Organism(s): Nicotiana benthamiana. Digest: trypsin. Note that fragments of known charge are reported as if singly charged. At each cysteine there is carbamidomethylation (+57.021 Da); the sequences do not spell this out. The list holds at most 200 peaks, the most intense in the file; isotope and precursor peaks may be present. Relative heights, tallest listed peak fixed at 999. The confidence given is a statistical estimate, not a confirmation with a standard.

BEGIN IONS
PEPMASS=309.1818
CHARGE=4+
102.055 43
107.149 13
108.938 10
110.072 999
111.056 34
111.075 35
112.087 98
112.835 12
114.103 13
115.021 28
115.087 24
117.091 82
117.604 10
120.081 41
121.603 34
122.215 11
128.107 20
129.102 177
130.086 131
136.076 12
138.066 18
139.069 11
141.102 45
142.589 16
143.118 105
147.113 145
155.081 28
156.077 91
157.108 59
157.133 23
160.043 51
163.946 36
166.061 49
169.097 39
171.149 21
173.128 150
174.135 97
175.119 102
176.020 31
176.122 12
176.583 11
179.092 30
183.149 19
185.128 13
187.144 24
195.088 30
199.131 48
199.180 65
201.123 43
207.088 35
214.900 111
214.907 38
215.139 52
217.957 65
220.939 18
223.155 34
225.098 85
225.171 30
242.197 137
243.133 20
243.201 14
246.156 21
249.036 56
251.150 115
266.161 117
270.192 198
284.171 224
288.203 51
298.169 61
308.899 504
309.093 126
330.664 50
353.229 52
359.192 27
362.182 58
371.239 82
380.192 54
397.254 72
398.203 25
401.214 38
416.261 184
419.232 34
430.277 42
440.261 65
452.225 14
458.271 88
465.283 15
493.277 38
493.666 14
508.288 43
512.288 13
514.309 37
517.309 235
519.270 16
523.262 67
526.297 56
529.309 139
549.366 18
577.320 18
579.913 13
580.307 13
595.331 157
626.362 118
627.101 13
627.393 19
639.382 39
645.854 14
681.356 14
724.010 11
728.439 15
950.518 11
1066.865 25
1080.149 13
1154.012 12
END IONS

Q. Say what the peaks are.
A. Imm-H (110.072) | y2 (284.171) | b2 (270.192) | y1-H2O (129.102) | b5 (595.331) | y1 (147.113) | a2 (242.197) | y1-NH3 (130.086) | y2-H2O (266.161) | HL internal (251.150) | Imm-R-NH3 (112.087) | b4 (458.271) | SH internal (225.098) | b3 (371.239) | y3 (397.254) | b4-H2O (440.261) | b5 2+ (298.169) | HLE-H2O internal (362.182) | y4 (526.297) | HLE internal (380.192) | b3-H2O (353.229) | LT internal (215.139) | y3 2+ (199.131) | Imm-E (102.055) | y4-H2O (508.288) | a4 (430.277) | y5 (639.382) | HLEL internal (493.277) | Imm-H M+1 (111.075) | SH-H2O internal (207.088) | HL-CO internal (223.155) | b7 2+ (419.232) | LT-CO internal (187.144) | LE internal (243.133) | b5-H2O (577.320) | y2 2+ (142.589) | a2 M+1 (243.201)

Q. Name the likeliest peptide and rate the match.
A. RLTSHLELHK
Certainty: 99%

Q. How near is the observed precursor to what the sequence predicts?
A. The expected m/z is 309.1820, making the error -0.7 ppm.